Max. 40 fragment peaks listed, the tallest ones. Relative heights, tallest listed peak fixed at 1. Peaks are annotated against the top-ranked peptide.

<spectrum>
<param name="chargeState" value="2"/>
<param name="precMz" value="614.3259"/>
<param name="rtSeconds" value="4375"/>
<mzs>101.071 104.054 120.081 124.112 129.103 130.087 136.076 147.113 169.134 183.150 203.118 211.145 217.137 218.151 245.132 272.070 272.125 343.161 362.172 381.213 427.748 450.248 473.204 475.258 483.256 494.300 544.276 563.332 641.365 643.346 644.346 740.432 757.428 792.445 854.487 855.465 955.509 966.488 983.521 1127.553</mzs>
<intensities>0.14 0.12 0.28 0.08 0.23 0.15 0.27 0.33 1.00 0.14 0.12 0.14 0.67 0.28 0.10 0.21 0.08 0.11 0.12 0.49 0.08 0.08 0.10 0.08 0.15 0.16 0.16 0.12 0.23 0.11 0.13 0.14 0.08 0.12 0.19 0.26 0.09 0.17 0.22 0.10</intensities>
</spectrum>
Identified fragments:
y1	147.113
y2	218.151
y3	381.213
y4	494.300
y5	641.365
y6	740.432
y7	855.465
y8	983.521
b2	245.132
y1-18	129.103
y1-17	130.087
y8-17	966.488
y8-18^2	483.256
a2	217.137
internal QDV	343.161
internal DVF	362.172
internal DVFI	475.258
Q immonium	101.071
M immonium	104.054
F immonium	120.081
Y immonium	136.076
Rank 1: LMQDVFIYAK
ID confidence: secure, 99%
Alternatives: -
Modifications: none; Calculated mass: 1226.6369 Da; Error: +0.3 ppm; Matched intensity: 60%; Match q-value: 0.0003; Species: Clostridioides difficile; Observed mass: 1226.637 Da; Order taken from the database: L1-M2

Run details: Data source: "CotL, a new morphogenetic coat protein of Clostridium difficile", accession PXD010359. The origin of the sample is Clostridioides difficile 630. Recorded for this sample: strain: 630; material: spores; extract: total spore proteins, urea 8 M. For digestion, trypsin was used. MS/MS on Q Exactive HF, fragmentation by HCD.